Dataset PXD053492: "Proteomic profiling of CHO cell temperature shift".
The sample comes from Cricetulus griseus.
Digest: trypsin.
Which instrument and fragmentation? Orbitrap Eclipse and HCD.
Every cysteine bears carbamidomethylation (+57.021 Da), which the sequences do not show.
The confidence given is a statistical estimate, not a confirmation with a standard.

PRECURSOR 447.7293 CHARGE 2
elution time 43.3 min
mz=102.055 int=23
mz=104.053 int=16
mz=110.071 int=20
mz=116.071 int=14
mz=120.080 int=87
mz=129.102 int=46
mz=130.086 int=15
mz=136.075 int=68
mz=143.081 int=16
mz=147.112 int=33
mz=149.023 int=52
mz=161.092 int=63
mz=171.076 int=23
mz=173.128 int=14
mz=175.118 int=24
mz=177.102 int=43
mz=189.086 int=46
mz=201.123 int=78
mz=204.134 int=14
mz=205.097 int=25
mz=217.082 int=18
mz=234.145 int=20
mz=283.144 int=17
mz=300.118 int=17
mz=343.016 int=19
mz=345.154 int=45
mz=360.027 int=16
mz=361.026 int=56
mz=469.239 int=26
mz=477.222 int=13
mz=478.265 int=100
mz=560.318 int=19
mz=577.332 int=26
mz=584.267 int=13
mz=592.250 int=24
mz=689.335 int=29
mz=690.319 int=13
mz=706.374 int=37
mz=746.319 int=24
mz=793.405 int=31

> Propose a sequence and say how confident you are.
TSEVPFSK - near certain, 99%

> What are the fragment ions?
imm E at 102.055, imm F at 120.080, y1-H2O at 129.102, y1-NH3 at 130.086, y1 at 147.112, a2 at 161.092, b2-H2O at 171.076, b2 at 189.086, int(SE) at 217.082, y2 at 234.145, b3-H2O at 300.118, y4 at 478.265, y5 at 577.332, y6 at 706.374, y7 at 793.405

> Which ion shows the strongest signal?
The peak at m/z 478.265 is y4: the last 4 residues (PFSK), charge 1+.

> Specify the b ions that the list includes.
b2.